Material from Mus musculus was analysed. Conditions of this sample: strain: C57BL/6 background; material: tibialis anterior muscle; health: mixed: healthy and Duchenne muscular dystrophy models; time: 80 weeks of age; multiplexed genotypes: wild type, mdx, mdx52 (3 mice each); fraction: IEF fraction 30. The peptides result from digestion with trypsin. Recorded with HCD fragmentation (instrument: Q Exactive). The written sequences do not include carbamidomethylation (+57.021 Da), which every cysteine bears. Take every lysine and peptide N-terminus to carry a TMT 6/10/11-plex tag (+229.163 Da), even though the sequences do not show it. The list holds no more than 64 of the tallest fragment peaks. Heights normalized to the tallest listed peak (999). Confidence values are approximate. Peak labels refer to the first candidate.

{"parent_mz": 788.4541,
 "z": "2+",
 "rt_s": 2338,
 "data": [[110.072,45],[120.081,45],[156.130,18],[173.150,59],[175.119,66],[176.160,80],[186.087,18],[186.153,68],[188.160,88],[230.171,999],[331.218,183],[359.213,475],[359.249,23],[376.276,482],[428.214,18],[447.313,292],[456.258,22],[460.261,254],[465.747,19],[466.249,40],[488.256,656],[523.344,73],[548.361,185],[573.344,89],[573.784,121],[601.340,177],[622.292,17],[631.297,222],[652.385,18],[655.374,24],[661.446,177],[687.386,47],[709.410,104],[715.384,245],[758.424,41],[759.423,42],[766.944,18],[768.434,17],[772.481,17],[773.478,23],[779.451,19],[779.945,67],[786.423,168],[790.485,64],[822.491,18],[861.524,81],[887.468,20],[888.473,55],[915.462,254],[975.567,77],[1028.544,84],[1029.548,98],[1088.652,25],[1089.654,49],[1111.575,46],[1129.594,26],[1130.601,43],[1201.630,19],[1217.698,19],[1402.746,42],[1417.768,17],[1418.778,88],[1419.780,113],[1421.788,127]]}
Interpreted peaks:
- 186.087: int. NA
- 230.171: intact tag
- 331.218: a1
- 359.213: b1
- 359.249: y1-NH3
- 376.276: y1
- 428.214: int. EINA
- 447.313: y2
- 460.261: a2
- 488.256: b2
- 548.361: y3
- 573.344: a3
- 601.340: b3
- 661.446: y4
- 687.386: a4
- 715.384: b4
- 758.424: a5
- 772.481: y5-H2O
- 779.451: p-H2O++
- 779.945: p-NH3++
- 786.423: b5
- 790.485: y5
- 861.524: y6
- 887.468: a6
- 915.462: b6
- 975.567: y7
- 1028.544: b7
- 1029.548: b7 iso1
- 1088.652: y8
- 1111.575: b8-H2O
- 1129.594: b8
- 1217.698: y9
Possible peptides:
1. EEINAELTAK, 0.99
Elemental formula: C63[13C]8H120N14[15N]2O23
Calculated mass: 1574.8921 Da
Explained intensity: 75%
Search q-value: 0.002
Precursor neutral mass: 1574.894 Da
Specificity: one end was not made by the enzyme